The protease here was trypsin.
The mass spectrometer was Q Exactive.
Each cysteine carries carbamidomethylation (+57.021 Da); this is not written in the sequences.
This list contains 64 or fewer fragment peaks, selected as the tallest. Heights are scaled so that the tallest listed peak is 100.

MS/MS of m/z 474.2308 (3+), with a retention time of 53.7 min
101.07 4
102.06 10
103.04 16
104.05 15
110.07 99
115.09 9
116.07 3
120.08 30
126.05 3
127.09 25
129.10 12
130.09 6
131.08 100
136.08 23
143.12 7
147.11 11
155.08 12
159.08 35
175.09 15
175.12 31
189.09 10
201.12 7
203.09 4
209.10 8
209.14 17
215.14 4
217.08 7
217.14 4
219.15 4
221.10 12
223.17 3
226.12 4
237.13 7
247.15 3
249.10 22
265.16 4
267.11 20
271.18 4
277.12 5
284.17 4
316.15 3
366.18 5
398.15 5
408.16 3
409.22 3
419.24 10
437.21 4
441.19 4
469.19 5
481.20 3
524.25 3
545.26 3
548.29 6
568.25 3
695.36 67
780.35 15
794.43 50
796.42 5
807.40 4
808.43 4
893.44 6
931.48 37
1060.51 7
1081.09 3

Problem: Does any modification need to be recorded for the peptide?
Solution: None.

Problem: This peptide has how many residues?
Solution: Its length is 12 residues.

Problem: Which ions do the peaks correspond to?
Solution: 102.06 [imm. E], 104.05 [imm. M], 110.07 [imm. H], 120.08 [imm. F], 131.08 [a2], 159.08 [b2], 175.09 [int AM-CO], 175.12 [y1], 203.09 [int AM], 209.14 [int HV-CO], 219.15 [int VF-CO], 237.13 [int HV], 247.15 [int VF], 249.10 [int EH-H2O], 267.11 [int EH], 271.18 [y2-NH3], 277.12 [int FE], 366.18 [int EHV], 398.15 [int MEH], 408.16 [int FEM], 419.24 [y3], 469.19 [int AMEH], 548.29 [y4], 695.36 [y5], 794.43 [y6], 931.48 [y7]

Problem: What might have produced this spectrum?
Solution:
1. SAAMEHVFEMIR | 0.99

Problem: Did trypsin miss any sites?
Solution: Missed cleavages: none.